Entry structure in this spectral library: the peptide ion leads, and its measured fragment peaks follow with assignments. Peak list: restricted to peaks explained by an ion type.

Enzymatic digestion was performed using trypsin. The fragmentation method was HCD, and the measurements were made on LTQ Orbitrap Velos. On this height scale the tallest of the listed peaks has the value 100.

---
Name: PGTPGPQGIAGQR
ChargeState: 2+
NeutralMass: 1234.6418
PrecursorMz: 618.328
mass: [86.0970,101.0712,112.0873,127.0863,129.0658,155.0813,159.0763,175.1187,226.1176,238.1185,256.1284,283.1391,360.1985,380.1906,405.2156,410.2020,413.7290,431.2352,490.7665,532.2842,544.3187,550.2970,601.3418,712.3731,729.3967,826.4561,883.4698,980.5303]
rel_int: [7,15,5,38,8,100,20,55,28,14,34,7,6,6,8,6,36,22,56,16,6,7,67,14,17,31,51,61]
label: ["L/I immonium","Q immonium","R-NH3 immonium","a2+","int(AG)","b2+","int(GT)","y1+","int(PQ)","b3-H2O+","b3+","int(GPQ)","y3+","int(PGPQ)","y8-NH3++","b5+","y8++","y4+","y10++","y11-H2O++","y5+","int(PGPQGI)","y6+","y7-NH3+","y7+","y8+","y9+","y10+"]
Assignment confidence: 99%